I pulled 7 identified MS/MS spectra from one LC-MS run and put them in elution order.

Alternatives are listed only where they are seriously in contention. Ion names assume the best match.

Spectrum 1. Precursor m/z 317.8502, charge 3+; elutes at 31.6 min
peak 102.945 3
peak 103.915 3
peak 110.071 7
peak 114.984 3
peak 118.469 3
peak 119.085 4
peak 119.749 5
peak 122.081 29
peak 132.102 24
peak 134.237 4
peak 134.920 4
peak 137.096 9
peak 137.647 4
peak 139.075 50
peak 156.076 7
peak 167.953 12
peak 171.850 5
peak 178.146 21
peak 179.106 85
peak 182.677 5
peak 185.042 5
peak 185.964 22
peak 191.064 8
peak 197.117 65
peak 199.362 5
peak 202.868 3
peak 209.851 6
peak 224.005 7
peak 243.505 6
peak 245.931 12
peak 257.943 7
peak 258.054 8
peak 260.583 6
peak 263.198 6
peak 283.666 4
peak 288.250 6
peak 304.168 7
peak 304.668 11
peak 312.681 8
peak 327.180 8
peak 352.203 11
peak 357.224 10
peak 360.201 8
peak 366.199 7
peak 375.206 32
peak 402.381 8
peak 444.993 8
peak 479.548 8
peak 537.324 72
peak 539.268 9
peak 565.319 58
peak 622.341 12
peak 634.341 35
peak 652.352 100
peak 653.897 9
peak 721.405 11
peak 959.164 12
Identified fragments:
132.10 → y_1+ +L
357.22 → b_3+ +LSR
565.32 → b_5+ +AH
652.35 → b_6+ +S
375.21 → b_7++ +P
634.34 → b_6-H2O+
366.20 → b_7-H2O++
537.32 → a_5+
110.07 → imm(H)
Ranked matches:
1. LSRAHSPAL (confidence 95%)
Modifications: none
Bond coverage: 5 of 8
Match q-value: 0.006
Taxon: Homo sapiens
Measured neutral mass: 950.529 Da

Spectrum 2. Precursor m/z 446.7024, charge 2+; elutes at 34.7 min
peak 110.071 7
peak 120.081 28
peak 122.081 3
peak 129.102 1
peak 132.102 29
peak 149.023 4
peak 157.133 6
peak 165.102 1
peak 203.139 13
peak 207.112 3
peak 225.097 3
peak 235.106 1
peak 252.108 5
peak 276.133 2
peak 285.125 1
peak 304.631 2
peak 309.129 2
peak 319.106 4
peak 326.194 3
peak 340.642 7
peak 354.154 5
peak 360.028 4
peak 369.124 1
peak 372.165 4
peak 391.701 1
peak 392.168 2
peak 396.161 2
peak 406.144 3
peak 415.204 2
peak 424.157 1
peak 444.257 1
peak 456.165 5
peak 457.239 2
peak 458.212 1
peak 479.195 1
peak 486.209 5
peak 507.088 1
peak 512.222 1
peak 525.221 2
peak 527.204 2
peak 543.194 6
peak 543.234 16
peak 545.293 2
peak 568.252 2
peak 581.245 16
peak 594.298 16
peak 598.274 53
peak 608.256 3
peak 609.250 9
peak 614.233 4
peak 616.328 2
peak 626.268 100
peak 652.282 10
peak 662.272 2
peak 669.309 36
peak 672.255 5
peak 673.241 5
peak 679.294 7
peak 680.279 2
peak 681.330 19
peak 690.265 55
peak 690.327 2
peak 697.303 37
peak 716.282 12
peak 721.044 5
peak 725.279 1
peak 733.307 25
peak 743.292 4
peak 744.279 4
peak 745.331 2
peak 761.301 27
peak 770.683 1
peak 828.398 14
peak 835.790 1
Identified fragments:
132.10 → y_1+ +L
203.14 → y_2+ +A
745.33 → y_7+
235.11 → b_2+ +FS
372.17 → b_3+ +H
486.21 → b_4+ +N
543.23 → b_5+ +G
690.27 → b_6+ +M[+15.9949]
761.30 → b_7+ +A
457.24 → y_5-CH4SO+
594.30 → y_6-CH4SO+
681.33 → y_7-CH4SO+
354.15 → b_3-H2O+
525.22 → b_5-H2O+
626.27 → b_6-CH4SO+
672.26 → b_6-H2O+
673.24 → b_6-NH3+
697.30 → b_7-CH4SO+
743.29 → b_7-H2O+
744.28 → b_7-NH3+
207.11 → a_2+
458.21 → a_4+
662.27 → a_6+
733.31 → a_7+
309.13 → internal HNG
319.11 → internal NGM[+15.9949]
396.16 → internal SHNG
456.17 → internal HNGM[+15.9949]
110.07 → imm(H)
120.08 → imm(F)
Ranked matches:
1. FSHNGM[+15.9949]AL (confidence 98%)
Modifications: oxidation on M6
Bond coverage: 7 of 7
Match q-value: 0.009
Taxon: Homo sapiens
Measured neutral mass: 891.390 Da

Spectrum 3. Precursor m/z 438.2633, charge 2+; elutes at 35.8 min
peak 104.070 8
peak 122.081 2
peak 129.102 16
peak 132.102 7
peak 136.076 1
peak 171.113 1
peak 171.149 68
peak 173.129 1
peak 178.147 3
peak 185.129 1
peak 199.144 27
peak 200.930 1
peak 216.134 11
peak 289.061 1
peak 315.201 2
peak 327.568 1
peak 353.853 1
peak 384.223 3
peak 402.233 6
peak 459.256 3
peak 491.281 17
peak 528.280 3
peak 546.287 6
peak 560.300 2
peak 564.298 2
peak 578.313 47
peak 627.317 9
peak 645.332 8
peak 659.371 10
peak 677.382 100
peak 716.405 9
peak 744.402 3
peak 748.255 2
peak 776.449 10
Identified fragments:
132.10 → y_1+ +L
491.28 → y_5+
578.31 → y_6+ +S
677.38 → y_7+ +V
776.45 → y_8+ +V
199.14 → b_2+ +VV
560.30 → y_6-H2O+
659.37 → y_7-H2O+
171.15 → a_2+
216.13 → internal SK
315.20 → internal VSK
402.23 → internal VSKS
Ranked matches:
1. VVVSKSGSL (confidence 95%)
Modifications: none
Bond coverage: 5 of 8
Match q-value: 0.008
Taxon: Homo sapiens
Measured neutral mass: 874.512 Da

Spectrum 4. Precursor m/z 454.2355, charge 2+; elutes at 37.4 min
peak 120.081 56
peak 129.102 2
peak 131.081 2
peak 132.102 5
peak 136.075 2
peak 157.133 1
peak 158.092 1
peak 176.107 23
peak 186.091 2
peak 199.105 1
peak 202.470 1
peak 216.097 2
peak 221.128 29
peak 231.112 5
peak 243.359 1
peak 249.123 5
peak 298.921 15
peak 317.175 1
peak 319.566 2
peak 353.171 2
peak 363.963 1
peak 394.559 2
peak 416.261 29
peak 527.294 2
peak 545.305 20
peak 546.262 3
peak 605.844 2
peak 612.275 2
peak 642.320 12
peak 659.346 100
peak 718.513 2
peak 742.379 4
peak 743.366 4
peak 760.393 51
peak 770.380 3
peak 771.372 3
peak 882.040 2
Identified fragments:
132.10 → y_1+ +L
416.26 → y_4+ +GRA
545.31 → y_5+ +E
659.35 → y_6+ +N
760.39 → y_7+ +T
249.12 → b_2+ +FT
353.17 → b_6++
527.29 → y_5-H2O+
642.32 → y_6-NH3+
742.38 → y_7-H2O+
743.37 → y_7-NH3+
231.11 → b_2-H2O+
221.13 → a_2+
216.10 → internal TN
120.08 → imm(F)
Ranked matches:
1. FTNEGRAL (confidence 98%)
Modifications: none
Bond coverage: 6 of 7
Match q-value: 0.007
Taxon: Homo sapiens
Measured neutral mass: 906.456 Da

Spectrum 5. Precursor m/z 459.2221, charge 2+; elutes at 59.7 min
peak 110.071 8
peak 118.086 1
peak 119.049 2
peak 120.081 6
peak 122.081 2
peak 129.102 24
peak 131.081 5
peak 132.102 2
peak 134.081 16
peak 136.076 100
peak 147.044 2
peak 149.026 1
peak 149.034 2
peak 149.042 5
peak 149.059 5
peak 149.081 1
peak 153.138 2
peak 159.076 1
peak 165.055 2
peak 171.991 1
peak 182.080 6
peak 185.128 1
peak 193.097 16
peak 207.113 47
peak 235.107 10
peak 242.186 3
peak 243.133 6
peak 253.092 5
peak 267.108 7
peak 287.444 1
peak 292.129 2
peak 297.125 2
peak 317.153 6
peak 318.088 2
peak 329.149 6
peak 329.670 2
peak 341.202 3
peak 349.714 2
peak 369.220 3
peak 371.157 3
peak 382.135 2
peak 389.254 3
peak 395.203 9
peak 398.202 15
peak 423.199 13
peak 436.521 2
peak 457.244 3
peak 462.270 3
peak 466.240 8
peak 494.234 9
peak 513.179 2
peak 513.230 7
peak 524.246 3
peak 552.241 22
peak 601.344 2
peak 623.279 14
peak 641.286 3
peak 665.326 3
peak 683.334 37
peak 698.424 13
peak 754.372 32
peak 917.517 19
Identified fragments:
132.10 → y_1+ +L
398.20 → y_3+ +HE
513.23 → y_4+ +D
683.33 → y_6+ +GL
754.37 → y_7+ +A
235.11 → b_2+ +YA
292.13 → b_3+ +G
329.15 → b_6++ +LDH
243.13 → y_2-H2O+
665.33 → y_6-H2O+
207.11 → a_2+
253.09 → internal DH
267.11 → internal HE
382.14 → internal DHE
423.20 → internal GLDH
110.07 → imm(H)
136.08 → imm(Y)
Ranked matches:
1. YAGLDHEL (confidence 98%)
Modifications: none
Bond coverage: 7 of 7
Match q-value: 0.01
Taxon: Homo sapiens
Measured neutral mass: 916.430 Da

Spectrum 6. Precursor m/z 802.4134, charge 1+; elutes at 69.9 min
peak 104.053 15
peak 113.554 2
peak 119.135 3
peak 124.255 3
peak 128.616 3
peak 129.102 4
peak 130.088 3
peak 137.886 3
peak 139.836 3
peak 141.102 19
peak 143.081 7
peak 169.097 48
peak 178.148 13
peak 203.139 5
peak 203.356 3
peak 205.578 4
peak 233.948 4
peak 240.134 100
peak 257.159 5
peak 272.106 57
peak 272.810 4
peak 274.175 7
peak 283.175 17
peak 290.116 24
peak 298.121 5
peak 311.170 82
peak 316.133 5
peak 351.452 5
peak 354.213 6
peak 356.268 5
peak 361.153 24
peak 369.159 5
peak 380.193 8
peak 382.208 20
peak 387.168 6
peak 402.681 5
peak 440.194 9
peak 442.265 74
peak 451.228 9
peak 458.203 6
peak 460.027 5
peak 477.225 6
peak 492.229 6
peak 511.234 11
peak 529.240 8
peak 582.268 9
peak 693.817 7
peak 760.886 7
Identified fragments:
203.14 → y_2+ +AL
274.18 → y_3+ +A
442.27 → y_5+ +PA
290.12 → b_3+ +ASM
361.15 → b_4+ +A
458.20 → b_5+ +P
529.24 → b_6+ +A
440.19 → b_5-H2O+
511.23 → b_6-H2O+
582.27 → b_7-H2O+
240.13 → internal APA
311.17 → internal APAA
387.17 → internal SMAP
104.05 → imm(M)
Ranked matches:
1. ASMAPAAAL (confidence 95%)
Modifications: none
Bond coverage: 5 of 8
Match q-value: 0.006
Taxon: Homo sapiens
Measured neutral mass: 801.406 Da

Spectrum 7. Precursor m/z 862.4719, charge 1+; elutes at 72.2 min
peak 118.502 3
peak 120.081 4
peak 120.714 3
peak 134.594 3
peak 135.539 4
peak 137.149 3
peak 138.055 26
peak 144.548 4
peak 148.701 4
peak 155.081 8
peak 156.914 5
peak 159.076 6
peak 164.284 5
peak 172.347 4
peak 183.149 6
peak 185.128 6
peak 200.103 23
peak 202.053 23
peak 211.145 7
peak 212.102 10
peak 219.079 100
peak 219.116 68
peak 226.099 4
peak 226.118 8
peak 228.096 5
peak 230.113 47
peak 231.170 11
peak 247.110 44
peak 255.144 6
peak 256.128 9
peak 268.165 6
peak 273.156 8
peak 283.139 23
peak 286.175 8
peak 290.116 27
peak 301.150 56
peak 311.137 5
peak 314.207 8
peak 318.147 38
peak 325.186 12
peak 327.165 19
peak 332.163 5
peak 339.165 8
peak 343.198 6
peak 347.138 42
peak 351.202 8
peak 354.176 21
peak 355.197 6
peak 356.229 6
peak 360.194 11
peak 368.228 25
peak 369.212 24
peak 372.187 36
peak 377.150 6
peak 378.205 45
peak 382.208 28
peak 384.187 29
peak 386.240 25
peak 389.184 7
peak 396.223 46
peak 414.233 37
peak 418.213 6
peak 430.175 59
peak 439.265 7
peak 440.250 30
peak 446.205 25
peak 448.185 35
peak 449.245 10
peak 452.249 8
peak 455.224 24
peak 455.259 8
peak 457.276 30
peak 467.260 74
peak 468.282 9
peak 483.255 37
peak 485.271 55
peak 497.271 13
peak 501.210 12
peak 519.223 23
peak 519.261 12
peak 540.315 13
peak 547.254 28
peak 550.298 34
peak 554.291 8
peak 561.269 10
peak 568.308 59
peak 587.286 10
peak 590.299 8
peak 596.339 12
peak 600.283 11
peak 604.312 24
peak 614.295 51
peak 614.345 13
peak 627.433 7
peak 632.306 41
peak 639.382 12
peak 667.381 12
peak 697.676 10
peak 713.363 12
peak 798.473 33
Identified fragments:
231.17 → y_2+ +VL
378.21 → y_3+ +M[+15.9949]
449.25 → y_4+ +A
185.13 → b_2+ +LA
286.18 → b_3+ +T
343.20 → b_4+ +G
414.23 → b_5+ +A
485.27 → b_6+ +A
632.31 → b_7+ +M[+15.9949]
314.21 → y_3-CH4SO+
360.19 → y_3-H2O+
325.19 → b_4-H2O+
396.22 → b_5-H2O+
467.26 → b_6-H2O+
568.31 → b_7-CH4SO+
614.30 → b_7-H2O+
713.36 → b_8-H2O+
386.24 → a_5+
457.28 → a_6+
604.31 → a_7+
798.47 → p-CH4SO+
200.10 → internal GAA
212.10 → internal ATG-H2O
230.11 → internal ATG
290.12 → internal AAM[+15.9949]
301.15 → internal ATGA
318.15 → internal AM[+15.9949]V
347.14 → internal GAAM[+15.9949]
389.18 → internal AAM[+15.9949]V
Ranked matches:
1. LATGAAM[+15.9949]VL (confidence 95%)
Modifications: oxidation on M7
Bond coverage: 6 of 8
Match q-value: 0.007
Taxon: Homo sapiens
Measured neutral mass: 861.465 Da

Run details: The sample was prepared from Homo sapiens. The study asks whether proteasome-catalyzed peptide cis-splicing generates HLA class I-bound HIV-1 epitopes on infected cells. HLA-I peptides were immunoprecipitated from HIV-1-infected and uninfected human cell lines (C8166 T cells and CD4.221 single HLA allele transfectants) and sequenced de novo by LC-MS/MS to find spliced viral peptides. Recorded for this sample: strain: CD4.221 HLA-C*03:03 transfectant; material: B cell line cells; treatment: HIV-1 NL4-3 infection; extract: HLA class I-bound peptides (W6/32 immunoprecipitation). Prep note: protease digestion skipped. Spectra were acquired on Orbitrap Fusion Lumos.